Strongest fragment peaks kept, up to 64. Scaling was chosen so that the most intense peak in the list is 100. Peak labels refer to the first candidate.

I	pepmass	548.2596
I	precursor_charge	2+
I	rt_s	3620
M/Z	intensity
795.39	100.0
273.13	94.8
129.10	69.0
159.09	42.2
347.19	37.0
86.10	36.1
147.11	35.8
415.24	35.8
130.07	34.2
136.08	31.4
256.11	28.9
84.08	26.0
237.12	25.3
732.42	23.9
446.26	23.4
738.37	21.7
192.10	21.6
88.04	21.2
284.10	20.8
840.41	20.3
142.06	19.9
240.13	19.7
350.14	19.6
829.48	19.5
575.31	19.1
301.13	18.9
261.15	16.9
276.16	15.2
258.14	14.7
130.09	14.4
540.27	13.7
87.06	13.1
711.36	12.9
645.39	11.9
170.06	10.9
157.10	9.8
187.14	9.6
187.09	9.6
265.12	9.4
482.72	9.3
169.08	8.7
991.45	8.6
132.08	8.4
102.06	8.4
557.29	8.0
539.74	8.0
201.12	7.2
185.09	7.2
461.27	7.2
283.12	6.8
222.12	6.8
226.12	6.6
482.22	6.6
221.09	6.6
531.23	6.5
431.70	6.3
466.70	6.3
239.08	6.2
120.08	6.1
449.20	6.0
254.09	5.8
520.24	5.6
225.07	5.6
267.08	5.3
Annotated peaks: 147.11 -> y(1) +K, 276.16 -> y(2) +E, 347.19 -> y(3) +A, 446.26 -> y(4) +V, 575.31 -> y(5) +E, 738.37 -> y(6) +Y, 795.39 -> y(7) +G, 301.13 -> b(2) +NW, 129.10 -> y(1)-H2O, 130.09 -> y(1)-NH3, 258.14 -> y(2)-H2O, 557.29 -> y(5)-H2O, 482.72 -> y(8)-NH3²⁺, 283.12 -> b(2)-H2O, 284.10 -> b(2)-NH3, 87.06 -> a(1), 273.13 -> a(2), 539.74 -> parent-NH3²⁺, 221.09 -> int(GY), 350.14 -> int(GYE), 449.20 -> int(GYEV), 84.08 -> immonium K-NH3, 102.06 -> immonium E, 136.08 -> immonium Y, 159.09 -> immonium W
ID: NWGYEVAEK 0.99
Elemental formula: C50H70N12O16
Intensity explained: 56%
Source protein: Isocitrate dehydrogenase [NADP] (BATR1942_12350, A0ABM5M049)
Location: 234-242
Organism: Bacillus atrophaeus
Measured neutral mass: 1094.505 Da

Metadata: In terms of species, the sample is from Bacillus atrophaeus ATCC 9372. Sample conditions: strain: ATCC 9372; material: spores; extract: SDS-PAGE single band, trypsin digest. The proteins underwent trypsin digestion. For these measurements the instrument was Q Exactive HF.